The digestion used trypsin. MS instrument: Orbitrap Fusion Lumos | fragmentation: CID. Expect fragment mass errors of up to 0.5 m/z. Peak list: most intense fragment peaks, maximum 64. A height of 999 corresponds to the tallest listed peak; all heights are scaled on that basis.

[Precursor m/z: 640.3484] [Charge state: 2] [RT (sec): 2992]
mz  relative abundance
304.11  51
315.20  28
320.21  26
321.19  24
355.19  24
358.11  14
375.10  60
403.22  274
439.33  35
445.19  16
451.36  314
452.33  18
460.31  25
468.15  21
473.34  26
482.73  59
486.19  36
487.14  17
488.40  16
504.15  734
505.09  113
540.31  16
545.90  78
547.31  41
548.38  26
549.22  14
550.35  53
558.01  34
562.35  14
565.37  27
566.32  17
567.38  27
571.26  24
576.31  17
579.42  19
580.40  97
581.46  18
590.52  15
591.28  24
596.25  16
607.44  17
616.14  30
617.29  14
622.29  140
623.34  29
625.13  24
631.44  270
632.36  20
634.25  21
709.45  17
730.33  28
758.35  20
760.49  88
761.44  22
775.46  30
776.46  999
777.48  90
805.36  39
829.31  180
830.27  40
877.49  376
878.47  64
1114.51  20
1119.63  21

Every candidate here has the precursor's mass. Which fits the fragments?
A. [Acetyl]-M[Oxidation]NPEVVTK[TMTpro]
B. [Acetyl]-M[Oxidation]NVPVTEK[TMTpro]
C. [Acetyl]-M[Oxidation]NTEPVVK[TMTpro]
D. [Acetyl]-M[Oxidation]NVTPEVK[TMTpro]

D. Matched fragment ions of the b and y series: 5 for A, 9 for B, 8 for C and 12 for D.

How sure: 99%
Explained peaks: 304.11 b2, 375.10 a3, 403.22 b3, 439.33 y5²⁺, 451.36 y1, 452.33 y1 isotope, 486.19 b4-H2O, 504.15 b4, 505.09 b4 isotope, 545.90 y7²⁺, 550.35 y2, 631.44 parent-H2O²⁺, 730.33 b6, 776.46 y4, 777.48 y4 isotope, 829.31 b7, 830.27 b7 isotope, 877.49 y5, 878.47 y5 isotope